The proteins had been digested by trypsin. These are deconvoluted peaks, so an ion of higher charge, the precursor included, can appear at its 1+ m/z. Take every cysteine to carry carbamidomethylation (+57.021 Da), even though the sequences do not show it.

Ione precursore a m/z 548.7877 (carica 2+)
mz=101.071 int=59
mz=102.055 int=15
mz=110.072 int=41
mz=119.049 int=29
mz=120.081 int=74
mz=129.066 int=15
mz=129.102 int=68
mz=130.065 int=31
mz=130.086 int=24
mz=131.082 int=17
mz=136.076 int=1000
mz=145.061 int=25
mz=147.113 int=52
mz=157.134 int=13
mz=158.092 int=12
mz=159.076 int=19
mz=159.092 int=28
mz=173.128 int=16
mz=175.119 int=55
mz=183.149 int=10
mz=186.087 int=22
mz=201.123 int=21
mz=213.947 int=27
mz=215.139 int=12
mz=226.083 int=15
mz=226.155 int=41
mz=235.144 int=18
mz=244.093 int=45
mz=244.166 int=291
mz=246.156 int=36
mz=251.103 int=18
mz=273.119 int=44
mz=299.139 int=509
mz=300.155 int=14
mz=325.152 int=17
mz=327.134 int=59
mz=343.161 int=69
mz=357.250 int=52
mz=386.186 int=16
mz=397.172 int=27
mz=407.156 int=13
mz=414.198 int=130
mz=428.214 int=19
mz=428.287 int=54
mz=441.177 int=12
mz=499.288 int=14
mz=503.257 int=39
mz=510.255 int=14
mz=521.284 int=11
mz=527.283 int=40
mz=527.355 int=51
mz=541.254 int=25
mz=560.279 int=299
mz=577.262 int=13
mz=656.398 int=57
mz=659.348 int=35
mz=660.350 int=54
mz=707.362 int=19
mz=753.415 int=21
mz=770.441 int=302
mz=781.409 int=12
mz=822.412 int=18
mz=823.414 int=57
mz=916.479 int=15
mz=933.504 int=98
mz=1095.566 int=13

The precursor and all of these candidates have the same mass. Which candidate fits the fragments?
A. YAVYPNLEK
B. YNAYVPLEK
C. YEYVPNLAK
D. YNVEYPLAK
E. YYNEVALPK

E, sequence YYNEVALPK. Looking at matched b and y ions, we get 2 for A, 2 for B, 2 for C, 3 for D and 10 for E.

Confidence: 99%
Fragment matches: 136.08 imm. Y, 299.14 a2, 770.44 y7, 244.17 y2, 414.20 internal NEVA, 933.50 y8, 343.16 internal NEV, 129.10 y1-H2O, 327.13 b2, 656.40 y6, 428.29 y4, 357.25 y3, 147.11 y1, 527.36 y5, 244.09 internal NE, 226.16 y2-H2O, 130.09 y1-NH3, 753.42 y7-NH3, 325.15 internal NEV-H2O, 916.48 y8-NH3, 102.06 imm. E, 226.08 internal NE-H2O, 300.16 internal EVA, 407.16 internal YNE, 441.18 b3